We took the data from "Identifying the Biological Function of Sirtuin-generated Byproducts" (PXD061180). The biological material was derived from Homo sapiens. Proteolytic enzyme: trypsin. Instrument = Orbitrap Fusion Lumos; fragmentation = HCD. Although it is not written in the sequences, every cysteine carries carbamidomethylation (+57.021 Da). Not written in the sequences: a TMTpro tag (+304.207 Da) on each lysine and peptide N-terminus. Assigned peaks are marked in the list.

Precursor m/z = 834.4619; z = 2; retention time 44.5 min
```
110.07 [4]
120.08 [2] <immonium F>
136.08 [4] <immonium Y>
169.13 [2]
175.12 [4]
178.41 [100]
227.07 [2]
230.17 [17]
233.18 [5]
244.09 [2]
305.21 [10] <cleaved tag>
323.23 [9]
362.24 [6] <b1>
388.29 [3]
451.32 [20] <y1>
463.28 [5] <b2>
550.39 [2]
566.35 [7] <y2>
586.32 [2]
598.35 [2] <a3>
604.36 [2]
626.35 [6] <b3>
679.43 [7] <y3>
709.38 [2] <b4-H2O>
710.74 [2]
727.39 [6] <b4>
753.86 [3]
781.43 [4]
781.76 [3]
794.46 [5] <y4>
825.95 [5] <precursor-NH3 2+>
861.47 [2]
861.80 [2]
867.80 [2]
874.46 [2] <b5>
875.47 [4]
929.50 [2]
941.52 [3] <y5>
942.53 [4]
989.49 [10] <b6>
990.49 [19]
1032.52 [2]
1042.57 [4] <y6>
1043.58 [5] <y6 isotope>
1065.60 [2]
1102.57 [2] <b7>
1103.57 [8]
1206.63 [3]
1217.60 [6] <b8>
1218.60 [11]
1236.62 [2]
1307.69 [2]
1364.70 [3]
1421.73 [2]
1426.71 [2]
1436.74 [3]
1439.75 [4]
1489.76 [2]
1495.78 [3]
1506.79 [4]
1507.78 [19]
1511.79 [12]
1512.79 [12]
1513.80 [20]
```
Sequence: GTYTFDIDK (prob. 99%)
Modified residues: only the fixed ones; Chemical formula: C64[13C]14H120N12[15N]4O23; Monoisotopic mass: 1666.9063 Da; Mass error: +1.7 ppm; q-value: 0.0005; Source protein: Transforming acidic coiled-coil-containing protein 2 (TACC2, O95359); Position in protein: 2333-2341; Species: Homo sapiens; Neutral mass: 1666.909 Da; Order taken from the database: none